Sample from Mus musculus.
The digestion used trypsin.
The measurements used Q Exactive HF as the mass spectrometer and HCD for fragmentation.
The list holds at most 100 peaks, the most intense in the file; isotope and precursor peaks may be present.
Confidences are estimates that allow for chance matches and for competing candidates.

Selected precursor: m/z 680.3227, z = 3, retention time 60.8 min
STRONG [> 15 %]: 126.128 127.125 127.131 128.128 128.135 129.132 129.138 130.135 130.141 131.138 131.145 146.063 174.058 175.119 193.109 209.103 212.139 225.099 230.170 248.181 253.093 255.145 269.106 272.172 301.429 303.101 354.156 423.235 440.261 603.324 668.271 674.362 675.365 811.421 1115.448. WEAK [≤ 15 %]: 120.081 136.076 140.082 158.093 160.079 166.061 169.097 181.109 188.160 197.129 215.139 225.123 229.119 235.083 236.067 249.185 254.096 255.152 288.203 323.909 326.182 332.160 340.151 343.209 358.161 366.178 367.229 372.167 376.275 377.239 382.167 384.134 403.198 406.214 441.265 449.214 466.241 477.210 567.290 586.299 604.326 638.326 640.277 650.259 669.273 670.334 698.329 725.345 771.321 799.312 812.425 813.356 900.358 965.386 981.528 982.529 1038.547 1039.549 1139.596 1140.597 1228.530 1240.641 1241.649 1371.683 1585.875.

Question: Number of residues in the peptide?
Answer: Residues: 18.

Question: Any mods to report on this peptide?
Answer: Yes (acetylation on the N-terminus).

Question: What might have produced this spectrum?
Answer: (ac)-MELDHMTTGGLHAYPAPR
P(correct): 99%
Alternative assignments: none close

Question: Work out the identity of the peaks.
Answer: 440.261 y4 | 674.362 y6 | 255.145 y2-NH3 | 253.093 internal DH | 603.324 y5 | 174.058 b1 | 146.063 a1 | 668.271 b5 | 303.101 b2 | 129.138 reporter ion | 175.119 y1 | 272.172 y2 | 675.365 y6 M+1 | 811.421 y7 | 126.128 reporter ion | 129.132 reporter ion | 423.235 y4-NH3 | 127.125 reporter ion | 128.128 reporter ion | 209.103 internal HA | 128.135 reporter ion | 1115.448 b10 | 130.141 reporter ion | 131.145 reporter ion | 131.138 reporter ion | 269.106 internal HM | 130.135 reporter ion | 127.131 reporter ion | 225.099 internal DH-CO | 158.093 y1-NH3 | 1240.641 y12 | 169.097 internal PA | 366.178 internal LDH | 1038.547 y10 | 799.312 b6 | 441.265 y4 M+1 | 340.151 internal ELD-H2O | 384.134 internal DHM | 812.425 y7 M+1 | 640.277 a5 | 1139.596 y11 | 1241.649 y12 M+1 | 406.214 y7 2+ | 1228.530 b11 | 136.076 immonium Y | 181.109 internal HA-CO | 326.182 y3-NH3 | 332.160 internal AYP | 604.326 y5 M+1 | 358.161 internal ELD | 372.167 internal HAY | 981.528 y9 | 1140.597 y11 M+1 | 586.299 y5-NH3 | 1371.683 y13 | 669.273 b5 M+1 | 1039.549 y10 M+1 | 900.358 b7 | 343.209 y3 | 650.259 b5-H2O | 982.529 y9 M+1 | 254.096 internal DH M+1 | 771.321 a6 | 229.119 internal LD | 403.198 internal AYPA